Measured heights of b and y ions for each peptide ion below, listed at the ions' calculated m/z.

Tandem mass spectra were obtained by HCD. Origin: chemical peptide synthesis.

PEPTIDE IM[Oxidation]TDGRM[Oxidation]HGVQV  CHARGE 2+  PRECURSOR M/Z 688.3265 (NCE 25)
m/z 246.145 intensité 26.7 <y(2)>
m/z 261.127 intensité 14.0 <b(2)>
m/z 345.213 intensité 3.7 <y(3)>
m/z 362.174 intensité 2.2 <b(3)>
m/z 402.235 intensité 5.0 <y(4)>
m/z 450.229 intensité 3.3 <y(8)^2>
m/z 477.201 intensité 7.6 <b(4)>
m/z 487.713 intensité 2.5 <b(8)^2>
m/z 516.224 intensité 15.7 <b(9)^2>
m/z 539.294 intensité 4.0 <y(5)>
m/z 558.267 intensité 8.9 <y(10)^2>
m/z 565.758 intensité 39.7 <b(10)^2>
m/z 629.787 intensité 100.0 <b(11)^2>
m/z 631.784 intensité 16.7 <y(11)^2>
m/z 690.324 intensité 2.4 <b(6)>
m/z 837.359 intensité 3.6 <b(7)>
m/z 899.452 intensité 10.2 <y(8)>
m/z 974.418 intensité 14.1 <b(8)>
m/z 1014.479 intensité 3.1 <y(9)>
m/z 1031.440 intensité 4.3 <b(9)>
m/z 1115.526 intensité 18.0 <y(10)>
m/z 1130.508 intensité 21.4 <b(10)>

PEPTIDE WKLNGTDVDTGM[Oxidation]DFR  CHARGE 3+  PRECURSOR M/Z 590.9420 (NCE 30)
m/z 175.119 intensité 17.4 <y(1)>
m/z 219.111 intensité 4.3 <y(3)^2>
m/z 292.628 intensité 4.7 <y(4)^2>
m/z 315.182 intensité 17.9 <b(2)>
m/z 321.139 intensité 4.8 <y(5)^2>
m/z 322.187 intensité 76.3 <y(2)>
m/z 371.663 intensité 25.9 <y(6)^2>
m/z 408.206 intensité 27.2 <b(7)^2>
m/z 428.266 intensité 13.0 <b(3)>
m/z 429.177 intensité 4.7 <y(7)^2>
m/z 437.214 intensité 31.2 <y(3)>
m/z 542.309 intensité 10.0 <b(4)>
m/z 584.250 intensité 26.3 <y(4)>
m/z 599.330 intensité 3.3 <b(5)>
m/z 641.271 intensité 100.0 <y(5)>
m/z 700.378 intensité 3.8 <b(6)>
m/z 742.319 intensité 71.3 <y(6)>
m/z 815.405 intensité 83.5 <b(7)>
m/z 857.346 intensité 97.0 <y(7)>
m/z 914.473 intensité 10.8 <b(8)>
m/z 956.414 intensité 4.7 <y(8)>
m/z 1029.500 intensité 19.8 <b(9)>

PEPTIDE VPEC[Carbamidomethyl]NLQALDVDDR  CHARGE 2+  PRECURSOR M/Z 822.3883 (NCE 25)
m/z 175.119 intensité 9.1 <y(1)>
m/z 197.128 intensité 7.8 <b(2)>
m/z 290.146 intensité 23.9 <y(2)>
m/z 326.171 intensité 6.4 <b(3)>
m/z 405.173 intensité 9.5 <y(3)>
m/z 486.202 intensité 3.9 <b(4)>
m/z 504.241 intensité 15.6 <y(4)>
m/z 600.245 intensité 6.9 <b(5)>
m/z 619.268 intensité 18.3 <y(5)>
m/z 659.806 intensité 3.8 <y(11)^2>
m/z 713.329 intensité 9.5 <b(6)>
m/z 724.328 intensité 1.8 <y(12)^2>
m/z 732.352 intensité 13.7 <y(6)>
m/z 772.854 intensité 100.0 <y(13)^2>
m/z 803.389 intensité 31.7 <y(7)>
m/z 841.387 intensité 9.1 <b(7)>
m/z 912.424 intensité 5.5 <b(8)>
m/z 931.448 intensité 23.8 <y(8)>
m/z 1025.508 intensité 5.4 <b(9)>
m/z 1044.532 intensité 11.0 <y(9)>
m/z 1140.535 intensité 8.2 <b(10)>
m/z 1158.575 intensité 9.7 <y(10)>
m/z 1239.604 intensité 2.1 <b(11)>
m/z 1318.606 intensité 10.3 <y(11)>
m/z 1354.631 intensité 6.4 <b(12)>
m/z 1447.648 intensité 8.3 <y(12)>
m/z 1469.658 intensité 1.9 <b(13)>
m/z 1544.701 intensité 1.3 <y(13)>

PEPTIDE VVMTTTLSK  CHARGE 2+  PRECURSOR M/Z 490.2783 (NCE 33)
m/z 147.113 intensité 5.6 <y(1)>
m/z 199.144 intensité 45.8 <b(2)>
m/z 234.145 intensité 19.2 <y(2)>
m/z 275.166 intensité 0.6 <y(5)^2>
m/z 330.185 intensité 1.1 <b(3)>
m/z 347.229 intensité 16.3 <y(3)>
m/z 391.210 intensité 0.6 <y(7)^2>
m/z 431.232 intensité 0.6 <b(4)>
m/z 440.744 intensité 0.2 <y(8)^2>
m/z 448.277 intensité 15.2 <y(4)>
m/z 549.324 intensité 20.0 <y(5)>
m/z 650.372 intensité 42.6 <y(6)>
m/z 781.412 intensité 100.0 <y(7)>
m/z 880.481 intensité 14.5 <y(8)>

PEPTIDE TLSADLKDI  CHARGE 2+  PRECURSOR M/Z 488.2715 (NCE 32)
m/z 132.102 intensité 7.2 <y(1)>
m/z 215.139 intensité 82.6 <b(2)>
m/z 247.129 intensité 8.8 <y(2)>
m/z 302.171 intensité 8.8 <b(3)>
m/z 375.224 intensité 69.7 <y(3)>
m/z 422.724 intensité 1.6 <b(8)^2>
m/z 488.308 intensité 34.7 <y(4)>
m/z 601.319 intensité 1.5 <b(6)>
m/z 603.335 intensité 22.2 <y(5)>
m/z 674.372 intensité 16.9 <y(6)>
m/z 761.404 intensité 100.0 <y(7)>
m/z 844.441 intensité 5.2 <b(8)>
m/z 874.488 intensité 3.8 <y(8)>

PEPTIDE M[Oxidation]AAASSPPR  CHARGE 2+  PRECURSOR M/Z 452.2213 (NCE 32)
m/z 175.119 intensité 57.1 <y(1)>
m/z 219.080 intensité 57.5 <b(2)>
m/z 272.172 intensité 62.2 <y(2)>
m/z 290.117 intensité 42.8 <b(3)>
m/z 369.224 intensité 42.5 <y(3)>
m/z 543.289 intensité 73.1 <y(5)>
m/z 614.326 intensité 100.0 <y(6)>
m/z 685.363 intensité 80.8 <y(7)>

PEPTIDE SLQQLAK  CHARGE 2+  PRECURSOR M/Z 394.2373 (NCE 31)
m/z 147.113 intensité 51.2 <y(1)>
m/z 201.123 intensité 41.5 <b(2)>
m/z 218.150 intensité 31.4 <y(2)>
m/z 331.234 intensité 26.6 <y(3)>
m/z 350.721 intensité 7.8 <y(6)^2>
m/z 457.241 intensité 6.7 <b(4)>
m/z 459.293 intensité 23.0 <y(4)>
m/z 570.325 intensité 91.1 <b(5)>
m/z 587.351 intensité 100.0 <y(5)>
m/z 641.362 intensité 4.5 <b(6)>
m/z 700.435 intensité 9.3 <y(6)>

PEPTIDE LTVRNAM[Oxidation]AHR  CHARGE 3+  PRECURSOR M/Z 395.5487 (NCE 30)
m/z 156.593 intensité 1.5 <y(2)^2>
m/z 175.119 intensité 38.3 <y(1)>
m/z 215.139 intensité 7.8 <b(2)>
m/z 265.629 intensité 1.0 <y(4)^2>
m/z 312.178 intensité 7.0 <y(2)>
m/z 383.215 intensité 17.9 <y(3)>
m/z 436.219 intensité 9.6 <y(7)^2>
m/z 485.754 intensité 51.6 <y(8)^2>
m/z 530.250 intensité 2.1 <y(4)>
m/z 536.277 intensité 100.0 <y(9)^2>
m/z 584.352 intensité 4.4 <b(5)>
m/z 655.389 intensité 5.9 <b(6)>
m/z 715.330 intensité 4.5 <y(6)>

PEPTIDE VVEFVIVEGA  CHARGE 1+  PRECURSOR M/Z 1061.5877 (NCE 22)
m/z 276.119 intensité 1.4 <y(3)>
m/z 328.187 intensité 2.0 <b(3)>
m/z 375.187 intensité 1.5 <y(4)>
m/z 475.255 intensité 19.9 <b(4)>
m/z 488.271 intensité 8.5 <y(5)>
m/z 574.324 intensité 51.3 <b(5)>
m/z 587.340 intensité 2.8 <y(6)>
m/z 687.408 intensité 100.0 <b(6)>
m/z 734.408 intensité 3.2 <y(7)>
m/z 786.476 intensité 66.7 <b(7)>
m/z 863.451 intensité 2.1 <y(8)>
m/z 915.519 intensité 56.7 <b(8)>
m/z 972.540 intensité 23.6 <b(9)>

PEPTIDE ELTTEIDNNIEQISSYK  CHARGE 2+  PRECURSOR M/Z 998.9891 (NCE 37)
m/z 147.113 intensité 30.7 <y(1)>
m/z 243.134 intensité 56.6 <b(2)>
m/z 310.176 intensité 32.0 <y(2)>
m/z 344.182 intensité 18.4 <b(3)>
m/z 397.208 intensité 36.1 <y(3)>
m/z 445.229 intensité 8.8 <b(4)>
m/z 484.240 intensité 100.0 <y(4)>
m/z 574.272 intensité 8.9 <b(5)>
m/z 597.324 intensité 47.9 <y(5)>
m/z 712.357 intensité 2.4 <y(12)^2>
m/z 725.383 intensité 26.9 <y(6)>
m/z 854.425 intensité 43.3 <y(7)>
m/z 934.468 intensité 3.9 <y(16)^2>
m/z 967.509 intensité 14.9 <y(8)>
m/z 1081.552 intensité 10.7 <y(9)>
m/z 1195.595 intensité 11.6 <y(10)>
m/z 1310.622 intensité 21.0 <y(11)>
m/z 1423.706 intensité 10.7 <y(12)>
m/z 1552.749 intensité 2.2 <y(13)>
m/z 1653.797 intensité 1.6 <y(14)>